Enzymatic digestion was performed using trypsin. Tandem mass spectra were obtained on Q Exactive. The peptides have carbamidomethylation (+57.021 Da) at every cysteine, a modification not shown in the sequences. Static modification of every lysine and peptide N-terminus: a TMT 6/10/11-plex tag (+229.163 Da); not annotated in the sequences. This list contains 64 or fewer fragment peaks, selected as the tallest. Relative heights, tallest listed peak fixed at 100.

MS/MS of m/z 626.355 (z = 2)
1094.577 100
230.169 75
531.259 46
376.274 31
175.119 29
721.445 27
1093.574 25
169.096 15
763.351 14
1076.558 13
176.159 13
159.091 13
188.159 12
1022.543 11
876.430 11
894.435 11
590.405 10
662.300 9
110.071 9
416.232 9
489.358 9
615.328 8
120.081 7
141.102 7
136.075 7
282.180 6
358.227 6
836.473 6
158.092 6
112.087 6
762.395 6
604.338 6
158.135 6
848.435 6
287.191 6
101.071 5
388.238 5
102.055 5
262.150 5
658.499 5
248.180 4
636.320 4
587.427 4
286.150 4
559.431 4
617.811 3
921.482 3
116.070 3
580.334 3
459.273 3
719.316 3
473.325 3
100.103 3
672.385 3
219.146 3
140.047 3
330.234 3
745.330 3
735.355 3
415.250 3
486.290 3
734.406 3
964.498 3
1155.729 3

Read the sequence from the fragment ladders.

Charge 2+ and m/z 626.355 put the neutral mass of the precursor at 1250.695 Da.

y series, read from the C-terminus, beginning at water plus a proton (19.018):
y1 376.274: +357.256 = K(+229.16)
y2 489.358: +113.084 = L/I
y3 590.405: +101.047 = T
y4 721.445: +131.040 = M
y5 836.473: +115.028 = D
Delta (MH+ - last y): 415.23 = a gap that may be W, or A + D, or E + G, after taking off the terminal +229.16 (this step gives no order)

Beginning at a proton (1.007), read the b ions from the N-terminus:
b1 287.191: +286.184 = G with the terminal +229.16
b2 416.232: +129.041 = E
b3 531.259: +115.027 = D
b4 662.300: +131.041 = M
b5 763.351: +101.051 = T
b6 876.430: +113.079 = L/I
From the end of the b ladder to the whole peptide (MH+, less water): 357.26 = K(+229.16)

matched_peptide = GEDMTLK; calculated_mass = 1250.695 Da. The mass differences alone cannot distinguish L from I.

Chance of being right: 99%
Fragment ions:
102.055,imm(E)
230.169,intact tag
287.191,b1
376.274,y1
388.238,a2
416.232,b2
489.358,y2
531.259,b3
590.405,y3
662.300,b4
721.445,y4
735.355,a5
745.330,b5-H2O
763.351,b5
836.473,y5
848.435,a6
876.430,b6